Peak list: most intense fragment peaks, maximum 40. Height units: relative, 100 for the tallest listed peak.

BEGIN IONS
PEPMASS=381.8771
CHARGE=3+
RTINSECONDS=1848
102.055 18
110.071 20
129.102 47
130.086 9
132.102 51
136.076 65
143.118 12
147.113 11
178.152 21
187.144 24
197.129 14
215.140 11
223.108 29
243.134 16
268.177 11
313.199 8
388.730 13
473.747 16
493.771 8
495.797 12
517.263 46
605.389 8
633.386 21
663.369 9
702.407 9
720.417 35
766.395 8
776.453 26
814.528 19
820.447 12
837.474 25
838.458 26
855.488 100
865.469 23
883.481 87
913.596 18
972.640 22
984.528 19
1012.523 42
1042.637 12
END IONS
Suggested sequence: KRKGYSYEL (0.99)
Modifications: none; Theoretical neutral mass: 1142.6084 Da; Mass error: +0.9 ppm; Backbone bonds with an ion: 4 of 8; Species: Homo sapiens; Residues the ladder does not order: K1-Y5
Peak annotations: a(7) 855.488 | b(7) 883.481 | Imm-Y 136.076 | y(1) 132.102 | b(8) 1012.523 | b(6) 720.417 | b(7)-H2O 865.469 | b(5) 633.386 | a(8) 984.528 | Imm-E 102.055 | y(2)-H2O 243.134 | b(2)-NH3 268.177 | b(6)-H2O 702.407 | a(5) 605.389

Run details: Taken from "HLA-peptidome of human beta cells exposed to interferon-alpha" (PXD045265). Sample source (organism): Homo sapiens. The analysis was done without digesting the sample with a protease. Spectra from Q Exactive HF.